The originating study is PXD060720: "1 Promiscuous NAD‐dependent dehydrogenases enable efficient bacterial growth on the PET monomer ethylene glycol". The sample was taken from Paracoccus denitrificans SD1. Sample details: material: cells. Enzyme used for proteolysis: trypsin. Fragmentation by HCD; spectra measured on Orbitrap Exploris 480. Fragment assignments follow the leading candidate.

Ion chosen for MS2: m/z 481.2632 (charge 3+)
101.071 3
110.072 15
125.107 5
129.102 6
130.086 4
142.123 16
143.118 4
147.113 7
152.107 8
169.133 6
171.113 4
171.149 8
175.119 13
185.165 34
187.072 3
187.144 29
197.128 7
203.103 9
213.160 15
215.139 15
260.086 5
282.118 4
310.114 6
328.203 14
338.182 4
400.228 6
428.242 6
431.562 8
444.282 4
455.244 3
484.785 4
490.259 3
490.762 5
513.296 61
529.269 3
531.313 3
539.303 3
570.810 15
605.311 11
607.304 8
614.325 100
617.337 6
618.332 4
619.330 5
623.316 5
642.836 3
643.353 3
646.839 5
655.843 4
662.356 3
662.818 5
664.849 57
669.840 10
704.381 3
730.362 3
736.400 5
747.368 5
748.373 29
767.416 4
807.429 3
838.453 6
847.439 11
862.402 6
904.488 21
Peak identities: 101.071 [Q immonium] | 143.118 [int GL-CO] | 171.113 [int GL] | 175.119 [y1] | 187.144 [a2] | 197.128 [b2-H2O] | 215.139 [b2] | 260.086 [int SDG] | 328.203 [y5(2+)] | 400.228 [y3] | 428.242 [y7(2+)] | 484.785 [y8(2+)] | 513.296 [y9(2+)] | 539.303 [y4-NH3] | 570.810 [y10(2+)] | 614.325 [y11(2+)] | 655.843 [y12-H2O(2+)] | 664.849 [y12(2+)] | 767.416 [y6-NH3] | 838.453 [y7-NH3]
Proposed sequence: LTSDGLAEVRPQR
Estimated probability: 99%
Backbone bonds with an ion: 9 of 12; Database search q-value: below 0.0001; Species: Paracoccus denitrificans; Neutral mass: 1440.768 Da